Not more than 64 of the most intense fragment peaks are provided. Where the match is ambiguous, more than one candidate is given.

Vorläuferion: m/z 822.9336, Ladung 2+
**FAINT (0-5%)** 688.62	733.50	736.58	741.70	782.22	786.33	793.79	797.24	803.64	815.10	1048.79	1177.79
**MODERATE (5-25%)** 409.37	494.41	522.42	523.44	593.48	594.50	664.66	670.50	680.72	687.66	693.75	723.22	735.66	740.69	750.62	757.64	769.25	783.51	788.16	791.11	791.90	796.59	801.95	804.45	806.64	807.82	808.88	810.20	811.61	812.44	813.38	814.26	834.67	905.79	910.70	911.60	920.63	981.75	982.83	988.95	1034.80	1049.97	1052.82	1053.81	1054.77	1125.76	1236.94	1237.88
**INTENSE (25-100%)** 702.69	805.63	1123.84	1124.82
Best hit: ISAHIAAAVAETAYEK
Confidence: confident
Alternative assignments: none
Molecular formula: C73H117N19O24
Monoisotopic mass: 1643.8519 Da
Mass error: +0.5 ppm
Share of listed intensity explained: 46%
Bond coverage: 9 of 15
Neutral mass: 1643.853 Da
Fragment ions:
1123.84: y(11)
1124.82: y(11) iso1
811.61: y(7)
814.26: parent-H2O++
593.48: b(6) or y(5)-H2O
981.75: y(9)
687.66: y(13)++
1052.82: y(10)
522.42: b(5)
723.22: y(14)++
1236.94: y(12)
910.70: y(8)
812.44: y(7) iso1
1053.81: y(10) iso1
982.83: y(9) iso1
664.66: b(7)
911.60: y(8) iso1
409.37: b(4)
1237.88: y(12) iso1
834.67: b(9)
740.69: y(6)
905.79: b(10)
735.66: b(8)

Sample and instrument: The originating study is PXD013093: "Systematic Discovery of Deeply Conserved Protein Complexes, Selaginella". The sample is from Selaginella moellendorffii. Conditions of this sample: run type: fraction series; material: green tissue; extract: native protein extract, size exclusion chromatography; fraction: SEC fraction 20. The protein sample was treated with trypsin for digestion. The data come from Orbitrap Fusion Lumos. Fragment tolerance: 0.5 m/z.